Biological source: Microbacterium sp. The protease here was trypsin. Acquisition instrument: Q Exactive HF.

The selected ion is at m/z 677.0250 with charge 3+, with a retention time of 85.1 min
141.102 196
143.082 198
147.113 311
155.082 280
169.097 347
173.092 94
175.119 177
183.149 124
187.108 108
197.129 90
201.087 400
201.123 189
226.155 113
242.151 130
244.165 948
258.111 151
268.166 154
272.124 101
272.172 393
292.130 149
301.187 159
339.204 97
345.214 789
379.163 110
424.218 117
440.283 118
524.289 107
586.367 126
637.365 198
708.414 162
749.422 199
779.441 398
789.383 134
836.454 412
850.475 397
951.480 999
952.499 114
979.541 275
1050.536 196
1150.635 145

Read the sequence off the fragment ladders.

Given a precursor m/z of 677.0250 and a charge of 3+, the neutral mass equals 2028.053 Da.

Beginning at water plus a proton (19.018), read the y ions from the C-terminus:
y1 147.113: +128.095 = K
y2 244.165: +97.052 = P
y3 345.214: +101.049 = T
y5 586.367: +241.153 = a gap (could be L/I + Q, in either order)
y6 749.422: +163.055 = Y
y7 836.454: +87.032 = S
y8 951.480: +115.026 = D
y9 1050.536: +99.056 = V
MH+ - last y ion: 978.52 = residues not identified by this step

We read the b series from the N-terminus, starting from a proton (1.007):
b2 155.082: +154.075 = a gap (could be G + P, in either order)
b3 268.166: +113.084 = L/I
b5 524.289: +256.123 = possibly Q + Q
b6 637.365: +113.076 = L/I
b7 708.414: +71.049 = A
b8 779.441: +71.027 = A
b9 850.475: +71.034 = A

The complement of y 1050.536 lies 129.06 from b 850.475: E

Combined: <gap 154.075>L<gap 256.123>LAAAEVDSY<gap 241.153>TPK. These steps give only the mass of each gap. Any L could be I.

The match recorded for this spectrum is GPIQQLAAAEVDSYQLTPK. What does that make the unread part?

154.075: GP, 154.074 by calculation
256.123: QQ, 256.117 by calculation
241.153: QL, 241.143 by calculation
Peptide mass: 2028.053 Da (calculated).

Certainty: firm
Fragment matches:
internal-AA 143.08
y1 147.11
b2 155.08
internal-AE-CO 173.09
internal-AE 201.09
y2-H2O 226.16
internal-IQ 242.15
y2 244.17
b3 268.17
internal-AAE 272.12
internal-YQ 292.13
internal-PIQ 339.20
y3 345.21
internal-SYQ 379.16
y4-H2O 440.28
b5 524.29
y5 586.37
b6 637.37
b7 708.41
y6 749.42
b8 779.44
y7 836.45
b9 850.48
y8 951.48
y9 1050.54